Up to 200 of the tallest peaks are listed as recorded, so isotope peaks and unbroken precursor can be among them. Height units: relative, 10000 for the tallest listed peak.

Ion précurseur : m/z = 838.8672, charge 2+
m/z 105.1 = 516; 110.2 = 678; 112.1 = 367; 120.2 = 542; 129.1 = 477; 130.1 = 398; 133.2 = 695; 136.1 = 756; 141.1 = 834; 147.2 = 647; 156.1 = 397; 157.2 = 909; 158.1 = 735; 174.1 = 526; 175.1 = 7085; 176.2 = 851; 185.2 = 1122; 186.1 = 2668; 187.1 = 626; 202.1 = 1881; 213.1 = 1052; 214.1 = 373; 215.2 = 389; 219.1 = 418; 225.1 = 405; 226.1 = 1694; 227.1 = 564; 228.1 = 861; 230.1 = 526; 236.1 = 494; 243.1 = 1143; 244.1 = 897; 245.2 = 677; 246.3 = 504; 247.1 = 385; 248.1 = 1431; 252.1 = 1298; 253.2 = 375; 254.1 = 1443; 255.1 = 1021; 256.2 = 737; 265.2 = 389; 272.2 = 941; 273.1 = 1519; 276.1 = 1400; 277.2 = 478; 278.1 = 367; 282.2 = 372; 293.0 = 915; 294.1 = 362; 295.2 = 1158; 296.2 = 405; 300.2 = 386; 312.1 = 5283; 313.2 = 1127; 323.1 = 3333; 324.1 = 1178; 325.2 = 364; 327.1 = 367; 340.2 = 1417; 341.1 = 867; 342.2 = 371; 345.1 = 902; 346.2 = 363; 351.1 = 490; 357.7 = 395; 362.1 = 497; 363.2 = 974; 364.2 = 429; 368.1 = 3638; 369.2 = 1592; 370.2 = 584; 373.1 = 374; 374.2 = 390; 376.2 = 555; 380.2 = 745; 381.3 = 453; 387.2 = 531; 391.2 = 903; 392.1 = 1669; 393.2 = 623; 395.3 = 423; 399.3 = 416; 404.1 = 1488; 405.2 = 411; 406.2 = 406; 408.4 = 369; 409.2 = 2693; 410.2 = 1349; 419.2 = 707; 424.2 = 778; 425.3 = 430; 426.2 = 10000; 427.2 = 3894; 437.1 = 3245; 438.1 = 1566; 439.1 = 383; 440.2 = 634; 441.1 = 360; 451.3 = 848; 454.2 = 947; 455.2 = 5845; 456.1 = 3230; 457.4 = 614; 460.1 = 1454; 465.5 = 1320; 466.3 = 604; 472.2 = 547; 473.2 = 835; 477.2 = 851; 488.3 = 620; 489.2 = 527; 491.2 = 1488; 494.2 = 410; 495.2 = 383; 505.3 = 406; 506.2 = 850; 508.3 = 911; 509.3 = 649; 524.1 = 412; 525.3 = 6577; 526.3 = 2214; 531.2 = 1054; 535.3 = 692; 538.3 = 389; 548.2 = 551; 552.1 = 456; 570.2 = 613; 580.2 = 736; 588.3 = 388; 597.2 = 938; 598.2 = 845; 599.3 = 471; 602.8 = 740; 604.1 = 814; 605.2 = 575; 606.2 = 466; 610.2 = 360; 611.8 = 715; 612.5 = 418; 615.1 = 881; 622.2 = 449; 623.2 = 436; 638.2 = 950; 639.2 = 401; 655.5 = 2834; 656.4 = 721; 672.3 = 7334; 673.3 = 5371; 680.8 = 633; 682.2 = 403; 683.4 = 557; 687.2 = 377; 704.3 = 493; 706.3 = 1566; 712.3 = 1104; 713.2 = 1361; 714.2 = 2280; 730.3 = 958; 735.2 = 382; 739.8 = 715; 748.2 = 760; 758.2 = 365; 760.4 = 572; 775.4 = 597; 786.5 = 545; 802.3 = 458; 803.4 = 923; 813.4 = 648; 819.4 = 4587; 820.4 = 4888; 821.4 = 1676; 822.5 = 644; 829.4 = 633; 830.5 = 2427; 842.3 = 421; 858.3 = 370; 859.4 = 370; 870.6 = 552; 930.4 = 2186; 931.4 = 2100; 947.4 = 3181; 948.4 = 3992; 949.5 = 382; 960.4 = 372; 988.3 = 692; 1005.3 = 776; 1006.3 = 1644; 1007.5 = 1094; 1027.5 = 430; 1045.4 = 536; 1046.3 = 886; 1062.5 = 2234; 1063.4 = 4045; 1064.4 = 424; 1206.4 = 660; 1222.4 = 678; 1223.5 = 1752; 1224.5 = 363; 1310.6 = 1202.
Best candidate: [Glu->pyro-Glu]-EAANSC[Carbamidomethyl]DQFFVNHR [leaning, 70%]
Annotated peaks:
m/z 157.2: y1-18
m/z 175.1: y1
m/z 226.1: a3
m/z 236.1: b3-18
m/z 254.1: b3
m/z 312.1: y2
m/z 340.2: a4
m/z 351.1: b4-17
m/z 368.1: b4
m/z 426.2: y3
m/z 427.2: y3 iso1
m/z 437.1: b5-18
m/z 455.2: b5
m/z 525.3: y4
m/z 526.3: y4 iso1
m/z 597.2: b6-18
m/z 615.1: b6
m/z 672.3: y5
m/z 712.3: y11(2+) or b7-18
m/z 713.2: b7-17
m/z 730.3: b7
m/z 802.3: y6-17
m/z 819.4: y6
m/z 858.3: b8
m/z 930.4: y7-17
m/z 947.4: y7
m/z 988.3: b9-17
m/z 1005.3: b9
m/z 1062.5: y8
m/z 1223.5: a11

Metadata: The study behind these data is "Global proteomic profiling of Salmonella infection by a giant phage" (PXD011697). The origin of the sample is Salmonella phage SPN3US. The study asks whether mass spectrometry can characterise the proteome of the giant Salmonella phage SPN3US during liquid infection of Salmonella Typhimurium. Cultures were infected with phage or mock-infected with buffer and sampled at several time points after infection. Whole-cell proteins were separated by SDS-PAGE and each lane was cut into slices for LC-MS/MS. Conditions of this sample: material: cells; medium: M9CA medium with glucose. Cleavage enzyme: trypsin. Instrument used: Orbitrap Fusion Lumos. Expect fragment mass errors of up to 0.5 m/z.